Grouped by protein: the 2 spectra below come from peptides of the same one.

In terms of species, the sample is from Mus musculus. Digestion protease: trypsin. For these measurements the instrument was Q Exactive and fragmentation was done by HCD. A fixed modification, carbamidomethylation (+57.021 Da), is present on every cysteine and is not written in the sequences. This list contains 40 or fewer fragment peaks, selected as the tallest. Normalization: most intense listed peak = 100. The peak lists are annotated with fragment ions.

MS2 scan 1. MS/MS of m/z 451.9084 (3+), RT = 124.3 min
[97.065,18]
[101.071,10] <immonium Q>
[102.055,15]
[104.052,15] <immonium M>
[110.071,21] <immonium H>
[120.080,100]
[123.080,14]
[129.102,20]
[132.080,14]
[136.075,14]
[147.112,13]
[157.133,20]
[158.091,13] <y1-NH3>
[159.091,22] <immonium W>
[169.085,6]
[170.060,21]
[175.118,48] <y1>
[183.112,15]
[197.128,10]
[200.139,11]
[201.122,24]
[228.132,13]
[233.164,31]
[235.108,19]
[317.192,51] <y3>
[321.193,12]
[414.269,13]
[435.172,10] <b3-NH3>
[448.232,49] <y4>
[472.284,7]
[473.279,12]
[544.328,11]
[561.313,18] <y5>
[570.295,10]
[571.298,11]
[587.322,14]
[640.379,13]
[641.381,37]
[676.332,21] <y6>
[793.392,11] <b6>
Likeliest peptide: WQHLLDLMAAR
Posterior probability: 99%

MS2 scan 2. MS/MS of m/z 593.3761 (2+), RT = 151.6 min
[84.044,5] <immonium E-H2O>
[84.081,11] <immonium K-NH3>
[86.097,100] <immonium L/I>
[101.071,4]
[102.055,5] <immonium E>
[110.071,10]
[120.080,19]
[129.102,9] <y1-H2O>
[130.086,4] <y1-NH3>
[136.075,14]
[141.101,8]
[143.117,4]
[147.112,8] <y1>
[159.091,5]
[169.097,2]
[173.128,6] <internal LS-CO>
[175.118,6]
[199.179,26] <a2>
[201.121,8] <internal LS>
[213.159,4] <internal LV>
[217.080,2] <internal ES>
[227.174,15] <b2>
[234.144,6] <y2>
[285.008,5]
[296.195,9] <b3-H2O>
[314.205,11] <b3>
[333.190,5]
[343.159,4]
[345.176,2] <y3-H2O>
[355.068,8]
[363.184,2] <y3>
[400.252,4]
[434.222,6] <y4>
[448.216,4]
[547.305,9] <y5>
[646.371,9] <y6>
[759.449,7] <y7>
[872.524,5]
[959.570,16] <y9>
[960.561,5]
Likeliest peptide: LLSLLVLAESK
Posterior probability: 99%

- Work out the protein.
  Nesprin-1 (Syne1, Q6ZWR6).